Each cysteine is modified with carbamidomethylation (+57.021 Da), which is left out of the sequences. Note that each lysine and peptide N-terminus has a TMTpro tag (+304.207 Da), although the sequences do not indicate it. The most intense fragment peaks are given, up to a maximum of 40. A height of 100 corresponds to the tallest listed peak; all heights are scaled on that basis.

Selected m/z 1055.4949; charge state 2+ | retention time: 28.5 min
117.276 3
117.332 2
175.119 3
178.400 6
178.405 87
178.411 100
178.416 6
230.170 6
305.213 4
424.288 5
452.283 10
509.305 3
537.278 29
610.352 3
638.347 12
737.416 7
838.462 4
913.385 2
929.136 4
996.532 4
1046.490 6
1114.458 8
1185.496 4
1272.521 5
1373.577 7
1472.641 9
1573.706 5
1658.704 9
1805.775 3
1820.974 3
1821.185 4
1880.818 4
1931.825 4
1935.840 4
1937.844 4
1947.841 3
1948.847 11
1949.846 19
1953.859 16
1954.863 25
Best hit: FGEVTSASNCTDFQSR
Est. probability: 99%
Modifications: only the fixed ones
Mass error: -0.2 ppm
Cleavages seen: 10 of 15
Taxon: Homo sapiens
Residues the ladder does not order: S8-N9, C10-D12, F13-S15
Peaks accounted for:
175.12,y1+
305.21,cleaved tag
424.29,a1+
452.28,b1+
509.31,b2+
537.28,y4+
610.35,a3+
638.35,b3+
737.42,b4+
838.46,b5+
913.39,y7+
996.53,b7+
1046.49,prec-H2O++
1114.46,y9+
1185.50,y10+
1272.52,y11+
1373.58,y12+
1472.64,y13+
1573.71,b12+
1658.70,y15+

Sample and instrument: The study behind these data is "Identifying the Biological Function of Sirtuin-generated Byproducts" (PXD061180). Organism: Homo sapiens. Experimental condition: strain: HCT116; material: cell lysate; extract: soluble fraction after 48-58 °C heat gradient; multiplexed treatments: water control, O-acetyl-ADP-ribose, ADP-ribose, nicotinamide, NAD, AMP (1 mM each). The digesting enzyme was trypsin. The instrument was Orbitrap Fusion Lumos, and the fragmentation method was HCD.